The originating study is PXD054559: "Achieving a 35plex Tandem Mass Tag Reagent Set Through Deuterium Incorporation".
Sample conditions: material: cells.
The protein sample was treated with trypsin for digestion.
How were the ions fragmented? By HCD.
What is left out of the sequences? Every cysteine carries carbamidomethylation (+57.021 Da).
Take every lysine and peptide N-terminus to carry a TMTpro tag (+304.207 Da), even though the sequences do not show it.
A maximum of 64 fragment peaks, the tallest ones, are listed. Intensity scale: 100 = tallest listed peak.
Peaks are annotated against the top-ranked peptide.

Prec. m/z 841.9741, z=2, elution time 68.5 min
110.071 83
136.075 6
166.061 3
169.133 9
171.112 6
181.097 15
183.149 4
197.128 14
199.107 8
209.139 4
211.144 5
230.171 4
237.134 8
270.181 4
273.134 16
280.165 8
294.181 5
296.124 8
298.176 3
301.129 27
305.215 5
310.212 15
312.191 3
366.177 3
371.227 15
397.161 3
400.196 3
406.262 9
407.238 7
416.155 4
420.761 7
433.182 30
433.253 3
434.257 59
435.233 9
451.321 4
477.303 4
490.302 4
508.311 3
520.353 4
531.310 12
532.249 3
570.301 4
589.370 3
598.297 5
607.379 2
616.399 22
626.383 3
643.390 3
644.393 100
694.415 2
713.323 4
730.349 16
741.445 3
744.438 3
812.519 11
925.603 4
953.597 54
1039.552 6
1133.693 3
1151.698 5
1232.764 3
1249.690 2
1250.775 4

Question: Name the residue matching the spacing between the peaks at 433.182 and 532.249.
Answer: The gap is 99.067, which matches valine (V), residue mass 99.068.

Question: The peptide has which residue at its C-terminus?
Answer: Residue: asparagine (N).

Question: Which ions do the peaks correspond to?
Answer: y2 296.124 | y3 433.182 | y4 532.249 | y6 730.349 | y9 1039.552 | y11 1249.690 | b1 434.257 | b2 531.310 | b3 644.393 | b4 741.445 | b6 953.597 | b8 1151.698 | b9 1250.775 | b10++ 694.415 | y3-NH3 416.155 | y6-NH3 713.323 | b3-H2O 626.383 | b8-H2O 1133.693 | b9-H2O 1232.764 | a1 406.262 | a3 616.399 | a6 925.603 | int(PV-CO) 169.133 | int(PT-CO) 171.112 | int(PT-H2O) 181.097 | int(PI-CO) 183.149 | int(PV) 197.128 | int(PT) 199.107 | int(VH-CO) 209.139 | int(PI) 211.144 | int(VH) 237.134 | int(HY-CO) 273.134 | int(PTV-H2O) 280.165 | int(LPT-H2O) 294.181 | int(PTV) 298.176 | int(HY) 301.129 | int(IPV) 310.212 | int(LPT) 312.191 | int(VHY) 400.196 | int(PTVH) 435.233 | int(PVLPT) 508.311 | int(PTVHY) 598.297 | int(PVLPTV) 607.379 | immonium H 110.071 | immonium Y 136.075 | intact tag 305.215

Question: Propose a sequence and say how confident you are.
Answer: EPIPVLPTVHYN (99%)

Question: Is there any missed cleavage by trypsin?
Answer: None.

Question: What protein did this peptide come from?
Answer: Succinate dehydrogenase [ubiquinone] flavoprotein subunit, mitochondrial (SDHA, P31040), residues 398 to 409.